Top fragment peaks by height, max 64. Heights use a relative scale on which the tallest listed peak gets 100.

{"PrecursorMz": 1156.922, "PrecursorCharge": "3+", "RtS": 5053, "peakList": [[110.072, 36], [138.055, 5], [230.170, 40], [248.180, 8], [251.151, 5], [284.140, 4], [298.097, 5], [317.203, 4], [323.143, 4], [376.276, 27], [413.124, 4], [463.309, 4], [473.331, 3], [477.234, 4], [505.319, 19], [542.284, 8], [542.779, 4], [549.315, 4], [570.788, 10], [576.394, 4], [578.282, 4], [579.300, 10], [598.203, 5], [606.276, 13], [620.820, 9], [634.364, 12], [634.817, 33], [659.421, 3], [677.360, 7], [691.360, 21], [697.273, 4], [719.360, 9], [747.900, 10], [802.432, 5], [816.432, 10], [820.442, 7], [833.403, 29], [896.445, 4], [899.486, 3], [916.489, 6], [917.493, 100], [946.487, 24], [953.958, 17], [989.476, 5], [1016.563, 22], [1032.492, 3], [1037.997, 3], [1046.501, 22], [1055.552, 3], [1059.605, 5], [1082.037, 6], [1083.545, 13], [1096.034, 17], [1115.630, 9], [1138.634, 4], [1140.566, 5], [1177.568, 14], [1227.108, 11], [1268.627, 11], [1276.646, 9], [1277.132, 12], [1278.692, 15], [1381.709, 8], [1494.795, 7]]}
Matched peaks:
| m/z | ion |
|---|---|
| 917.493 | y5 |
| 230.170 | cleaved tag |
| 110.072 | imm H |
| 634.817 | b9^2+ |
| 833.403 | b5 |
| 376.276 | y1 |
| 946.487 | b6 |
| 1046.501 | b16^2+ |
| 1016.563 | y6 |
| 691.360 | b10^2+ |
| 505.319 | y2 |
| 953.958 | b14^2+ |
| 1096.034 | b17^2+ |
| 1278.692 | y8 |
| 1177.568 | b18^2+ |
| 1083.545 | b7 |
| 606.276 | b3 |
| 634.364 | y3 |
| 1268.627 | b9 |
| 1227.108 | b19^2+ |
| 570.788 | b8^2+ |
| 747.900 | b11^2+ |
| 816.432 | b12^2+ |
| 719.360 | b4 |
| 1115.630 | y7 |
| 1381.709 | b10 |
| 820.442 | y4 |
| 1494.795 | b11 |
| 989.476 | b15^2+ |
| 802.432 | y4-H2O |
| 1140.566 | b8 |
| 298.097 | int. HC[Carbamidomethyl] |
| 251.151 | int. IH |
| 284.140 | int. PW |
| 413.124 | int. HC[Carbamidomethyl]D |
| 896.445 | b13^2+ |
| 549.315 | y7-H2O^2+ |
| 578.282 | a3 |
| 477.234 | b2 |
| 317.203 | b1 |
| 899.486 | y5-H2O |
| 1055.552 | a7 |
Peptide candidates:
1) [TMT6plex]-SC[Carbamidomethyl]EINIHGQILHC[Carbamidomethyl]DANVYVVPWEEK[TMT6plex]	0.99
Formula: C148[13C]8H240N38[15N]2O45S2; Calculated monoisotopic mass: 3467.7372 Da; Explained intensity: 83%; Observed mass: 3467.744 Da

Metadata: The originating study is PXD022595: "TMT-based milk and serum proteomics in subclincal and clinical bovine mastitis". Species: Bos taurus. Recorded for this sample: material: serum. Cleaved with trypsin. Source instrument: Q Exactive.